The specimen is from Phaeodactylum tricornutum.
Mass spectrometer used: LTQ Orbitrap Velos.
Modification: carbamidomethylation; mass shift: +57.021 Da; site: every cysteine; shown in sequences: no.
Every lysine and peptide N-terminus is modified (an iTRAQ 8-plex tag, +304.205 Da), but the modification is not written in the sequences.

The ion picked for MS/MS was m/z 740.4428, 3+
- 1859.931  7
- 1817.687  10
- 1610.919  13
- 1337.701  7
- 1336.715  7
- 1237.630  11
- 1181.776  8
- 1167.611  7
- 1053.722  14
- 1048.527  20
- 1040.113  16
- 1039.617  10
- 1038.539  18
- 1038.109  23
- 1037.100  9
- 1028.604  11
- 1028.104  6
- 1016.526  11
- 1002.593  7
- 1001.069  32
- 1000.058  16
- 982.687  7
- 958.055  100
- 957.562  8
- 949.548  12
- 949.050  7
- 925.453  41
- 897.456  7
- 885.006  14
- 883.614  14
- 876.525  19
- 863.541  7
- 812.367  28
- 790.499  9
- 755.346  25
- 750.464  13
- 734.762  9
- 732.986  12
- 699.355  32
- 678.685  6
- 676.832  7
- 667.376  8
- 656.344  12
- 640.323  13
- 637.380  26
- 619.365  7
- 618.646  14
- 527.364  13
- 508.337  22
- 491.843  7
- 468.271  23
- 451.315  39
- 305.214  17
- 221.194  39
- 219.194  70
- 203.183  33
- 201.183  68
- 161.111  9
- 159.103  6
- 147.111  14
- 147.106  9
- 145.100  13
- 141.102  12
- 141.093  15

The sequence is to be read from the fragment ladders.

Precursor m/z 740.4428, charge 3+, neutral mass 2218.307 Da.

y ions: C-terminus first, starting mass water plus a proton (19.018):
y1 451.315: +432.297 = K(+304.21)
y2 883.614: +432.299 = K(+304.21)
y3 982.687: +99.073 = V
y4 1053.722: +71.035 = A
y5 1181.776: +128.054 = Q
Whole peptide (MH+) minus the last y ion: 1037.54 = a stretch of undetermined residues

b ladder, read from the N-terminal end, beginning with a proton (1.007):
b1 468.271: +467.264 = Y with the terminal +304.21
b3 640.323: +172.052 = tentatively D + G, order unknown
b4 755.346: +115.023 = D
b5 812.367: +57.021 = G
b6 925.453: +113.086 = L/I
b7 1038.539: +113.086 = L/I
b9 1237.630: +199.091 = tentatively A + Q, order unknown
b10 1336.715: +99.085 = V
The whole peptide (MH+ - H2O) lies 864.59 above the last b ion, matching maybe K(+304.21) + K(+304.21)

Result: Y{172.052}DGLLQAVKK, incomplete where a mass is shown. I and L are not distinguished.

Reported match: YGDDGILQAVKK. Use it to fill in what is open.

Gap 172.052 -> GD (172.048)
Its calculated mass is 2218.309 Da, and the precursor gives 2218.307.

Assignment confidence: secure, 99%
Fragment annotation: 305.214 cleaved tag; 451.315 y1; 468.271 b1; 491.843 y3++; 527.364 y4++; 640.323 b3; 732.986 y8++; 734.762 precursor-NH3+++; 755.346 b4; 790.499 y9++; 812.367 b5; 876.525 y11++; 883.614 y2; 885.006 b11++; 897.456 a6; 925.453 b6; 982.687 y3; 1038.539 b7; 1053.722 y4; 1181.776 y5; 1237.630 b9; 1336.715 b10; 1337.701 b10 isotope